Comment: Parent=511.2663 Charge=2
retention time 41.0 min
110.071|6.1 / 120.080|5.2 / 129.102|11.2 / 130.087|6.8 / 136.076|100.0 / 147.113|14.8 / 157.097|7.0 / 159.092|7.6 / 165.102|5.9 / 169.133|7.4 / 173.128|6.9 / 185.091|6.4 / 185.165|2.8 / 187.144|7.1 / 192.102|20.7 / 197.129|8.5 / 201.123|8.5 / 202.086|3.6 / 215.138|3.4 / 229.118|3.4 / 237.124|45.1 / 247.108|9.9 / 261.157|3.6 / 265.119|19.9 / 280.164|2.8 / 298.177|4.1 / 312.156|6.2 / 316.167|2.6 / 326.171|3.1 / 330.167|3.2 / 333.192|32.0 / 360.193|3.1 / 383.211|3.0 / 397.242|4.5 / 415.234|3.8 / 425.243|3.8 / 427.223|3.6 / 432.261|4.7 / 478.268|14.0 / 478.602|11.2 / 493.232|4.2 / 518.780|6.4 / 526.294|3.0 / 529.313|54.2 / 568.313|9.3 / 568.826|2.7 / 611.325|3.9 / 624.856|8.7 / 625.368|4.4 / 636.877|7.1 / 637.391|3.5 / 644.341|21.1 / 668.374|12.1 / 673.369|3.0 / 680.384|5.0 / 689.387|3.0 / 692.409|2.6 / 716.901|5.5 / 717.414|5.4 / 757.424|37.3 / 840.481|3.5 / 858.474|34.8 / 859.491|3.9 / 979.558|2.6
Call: YTLDPVWK
Estimated confidence: 90%
PTMs: none | Calculated mass: 1020.5280 Da | Mass error: -9.8 ppm | Intensity explained: 70% | Bonds covered: 7 of 7 | From protein: Copine-2 (CPNE2, Q96FN4) | Location: 201-208 | Precursor neutral mass: 1020.518 Da | Order not fixed by the main ion series: none
Identified fragments:
y1 147.113
y2 333.192
y3 432.261
y4 529.313
y5 644.341
y6 757.424
y7 858.474
b2 265.119
b4 493.232
y1-H2O 129.102
y1-NH3 130.087
y2-NH3 316.167
y3-NH3 415.234
b2-H2O 247.108
b3-H2O 360.193
a2 237.124
internal-PV-CO 169.133
internal-TL-CO 187.144
internal-PV 197.129
internal-LD-CO 201.123
internal-TL 215.138
internal-LD 229.118
internal-DPV 312.156
internal-LDP 326.171
internal-TLD 330.167
internal-PVW 383.211
internal-LDPV 425.243
Imm-Y 136.076
Imm-W 159.092

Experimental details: The sample was taken from Homo sapiens. The proteins had been digested by trypsin. Fragmentation technique: HCD.